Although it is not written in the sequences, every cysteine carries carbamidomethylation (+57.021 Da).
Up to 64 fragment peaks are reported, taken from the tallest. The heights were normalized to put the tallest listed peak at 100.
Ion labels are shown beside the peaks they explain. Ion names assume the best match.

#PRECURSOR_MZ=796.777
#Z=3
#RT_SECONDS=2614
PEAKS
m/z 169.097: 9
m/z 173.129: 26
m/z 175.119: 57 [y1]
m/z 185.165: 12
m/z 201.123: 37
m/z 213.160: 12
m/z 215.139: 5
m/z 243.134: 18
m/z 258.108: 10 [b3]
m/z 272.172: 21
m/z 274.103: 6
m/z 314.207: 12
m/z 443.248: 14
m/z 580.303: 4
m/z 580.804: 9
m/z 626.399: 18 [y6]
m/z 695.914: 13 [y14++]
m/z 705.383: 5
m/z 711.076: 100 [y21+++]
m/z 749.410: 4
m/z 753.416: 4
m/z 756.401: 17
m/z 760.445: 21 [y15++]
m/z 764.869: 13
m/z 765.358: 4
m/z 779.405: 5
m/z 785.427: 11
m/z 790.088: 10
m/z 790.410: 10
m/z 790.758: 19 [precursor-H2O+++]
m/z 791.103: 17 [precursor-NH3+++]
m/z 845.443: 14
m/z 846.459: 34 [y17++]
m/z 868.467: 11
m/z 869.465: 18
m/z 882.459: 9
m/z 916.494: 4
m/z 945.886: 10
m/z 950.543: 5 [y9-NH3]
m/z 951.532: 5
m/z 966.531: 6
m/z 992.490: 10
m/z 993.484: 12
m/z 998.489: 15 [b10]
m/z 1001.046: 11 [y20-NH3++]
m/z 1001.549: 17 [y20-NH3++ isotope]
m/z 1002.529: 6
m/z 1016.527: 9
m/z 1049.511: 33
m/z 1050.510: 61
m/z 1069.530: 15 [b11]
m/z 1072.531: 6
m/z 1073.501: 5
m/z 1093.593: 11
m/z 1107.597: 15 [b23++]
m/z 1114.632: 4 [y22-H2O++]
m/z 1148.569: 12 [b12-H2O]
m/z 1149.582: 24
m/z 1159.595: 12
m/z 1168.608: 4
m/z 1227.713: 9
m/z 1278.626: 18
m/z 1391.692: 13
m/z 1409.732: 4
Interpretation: AADLGLRGDEAPAALNARPGLLAR [probable, 90%]
Mods: none; Molecular formula: C102H174N34O32; Intensity explained: 40%; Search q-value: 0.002; Protein's organism: Frankia alni

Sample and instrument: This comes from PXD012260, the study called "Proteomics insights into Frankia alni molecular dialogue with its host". In terms of species, the sample is from Frankia alni ACN14a. Experimental condition: strain: ACN14a. Proteolysis: trypsin. Data were collected on Q Exactive.